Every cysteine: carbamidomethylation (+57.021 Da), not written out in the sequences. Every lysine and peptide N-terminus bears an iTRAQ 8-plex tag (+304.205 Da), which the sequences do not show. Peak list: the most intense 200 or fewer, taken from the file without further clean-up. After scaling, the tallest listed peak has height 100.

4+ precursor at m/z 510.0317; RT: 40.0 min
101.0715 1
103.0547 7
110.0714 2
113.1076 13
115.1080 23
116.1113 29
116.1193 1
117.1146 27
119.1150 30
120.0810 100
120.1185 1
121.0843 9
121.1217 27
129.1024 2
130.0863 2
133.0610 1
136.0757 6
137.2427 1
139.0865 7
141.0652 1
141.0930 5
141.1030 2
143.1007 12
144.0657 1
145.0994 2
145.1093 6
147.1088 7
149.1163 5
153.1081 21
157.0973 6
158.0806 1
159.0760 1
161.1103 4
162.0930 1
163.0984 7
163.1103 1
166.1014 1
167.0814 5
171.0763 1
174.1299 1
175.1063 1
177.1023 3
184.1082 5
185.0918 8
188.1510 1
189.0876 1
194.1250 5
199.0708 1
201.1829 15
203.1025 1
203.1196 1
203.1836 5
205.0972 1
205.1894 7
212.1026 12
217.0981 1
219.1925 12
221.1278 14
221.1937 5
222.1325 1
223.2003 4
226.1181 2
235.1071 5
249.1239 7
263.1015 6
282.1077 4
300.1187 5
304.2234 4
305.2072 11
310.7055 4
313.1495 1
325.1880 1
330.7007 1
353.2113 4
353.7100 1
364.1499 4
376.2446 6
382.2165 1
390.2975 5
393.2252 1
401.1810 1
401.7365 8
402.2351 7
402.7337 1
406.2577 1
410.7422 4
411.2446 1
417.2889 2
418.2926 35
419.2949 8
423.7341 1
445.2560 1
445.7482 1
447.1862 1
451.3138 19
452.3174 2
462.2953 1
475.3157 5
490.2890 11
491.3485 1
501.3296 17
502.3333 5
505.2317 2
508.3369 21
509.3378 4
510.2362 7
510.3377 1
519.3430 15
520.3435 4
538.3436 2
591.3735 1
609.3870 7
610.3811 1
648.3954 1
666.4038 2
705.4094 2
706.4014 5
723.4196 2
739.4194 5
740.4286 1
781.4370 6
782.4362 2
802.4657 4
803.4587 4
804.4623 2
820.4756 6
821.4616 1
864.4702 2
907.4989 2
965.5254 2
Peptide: LTFDTTFSPNTGK [near certain]
Mods: only the fixed ones; Monoisotopic mass: 2036.1040 Da; Precursor error: -3.1 ppm; Backbone bonds with an ion: 10 of 12; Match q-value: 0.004; Protein: Non-selective voltage-gated ion channel VDAC2 (VDAC2, R9RFL9); Protein's organism: Ctenopharyngodon idella; Order not fixed by the main ion series: T5-F7
Annotated peaks: 113.1076 reporter ion, 115.1080 reporter ion, 116.1113 reporter ion, 116.1193 reporter ion, 117.1146 reporter ion, 119.1150 reporter ion, 120.1185 reporter ion, 121.1217 reporter ion, 305.2072 cleaved tag, 313.1495 int. PNT, 353.2113 y4-18^2+, 353.7100 y4-18^2+ isotope, 364.1499 int. TFD, 390.2975 a1, 401.7365 y5-18^2+, 402.2351 y5-18^2+ isotope, 402.7337 y5-18^2+ 2nd isotope, 410.7422 y5^2+, 411.2446 y5^2+ isotope, 418.2926 b1, 419.2949 b1 isotope, 445.2560 y6-18^2+, 445.7482 y6-17^2+, 451.3138 y1, 452.3174 y1 isotope, 491.3485 a2, 501.3296 b2-18, 502.3333 b2-18 isotope, 508.3369 y2, 509.3378 y2 isotope, 510.3377 y2 2nd isotope, 519.3430 b2, 520.3435 b2 isotope, 591.3735 y3-18, 609.3870 y3, 648.3954 b3-18, 666.4038 b3, 705.4094 y4-18, 706.4014 y4-17, 723.4196 y4, 781.4370 b4, 782.4362 b4 isotope, 802.4657 y5-18, 803.4587 y5-17, 804.4623 y5-17 isotope, 820.4756 y5, 864.4702 b5-18, 907.4989 y6, 965.5254 b6-18

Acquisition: Proteins were subjected to digestion with trypsin. The experiment used Q Exactive as its mass spectrometer.